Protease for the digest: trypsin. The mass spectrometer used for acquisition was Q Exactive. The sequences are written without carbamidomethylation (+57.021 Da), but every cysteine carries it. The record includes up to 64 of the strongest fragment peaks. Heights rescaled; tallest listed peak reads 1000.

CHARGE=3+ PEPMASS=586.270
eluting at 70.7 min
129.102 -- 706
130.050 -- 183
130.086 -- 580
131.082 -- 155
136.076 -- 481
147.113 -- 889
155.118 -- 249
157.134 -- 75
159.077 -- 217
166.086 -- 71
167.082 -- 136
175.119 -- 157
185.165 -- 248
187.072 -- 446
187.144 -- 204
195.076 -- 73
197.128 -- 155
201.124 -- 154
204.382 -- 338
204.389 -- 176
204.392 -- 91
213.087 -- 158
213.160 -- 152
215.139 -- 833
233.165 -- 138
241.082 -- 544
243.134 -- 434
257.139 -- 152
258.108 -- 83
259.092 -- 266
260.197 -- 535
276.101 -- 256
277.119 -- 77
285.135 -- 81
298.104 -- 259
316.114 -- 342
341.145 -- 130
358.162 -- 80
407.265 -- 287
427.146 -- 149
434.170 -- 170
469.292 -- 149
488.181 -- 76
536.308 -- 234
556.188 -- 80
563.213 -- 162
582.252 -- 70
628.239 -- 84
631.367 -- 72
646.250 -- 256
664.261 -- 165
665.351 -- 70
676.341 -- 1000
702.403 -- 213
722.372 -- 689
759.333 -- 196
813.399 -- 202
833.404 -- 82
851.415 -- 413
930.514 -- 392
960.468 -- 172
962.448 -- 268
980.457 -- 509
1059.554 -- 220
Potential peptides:
- GTM(+15.99)QETIEEGEEFLK (confidence 0.99)
Modifications: oxidation on M3
Explained intensity: 43%
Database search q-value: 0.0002
Observed mass: 1755.788 Da
Annotation:
ion	m/z
y1	147.113
y2	260.197
y3	407.265
y4	536.308
y5	665.351
y6	722.372
y7	851.415
y8	980.457
b2	159.077
b4	434.170
b5	563.213
b6	664.261
y1-18	129.102
y1-17	130.086
y7-18	833.404
y8-18	962.448
b6-18	646.250
b7-18	759.333
a2	131.082
internal EEG-18	298.104
internal EEG	316.114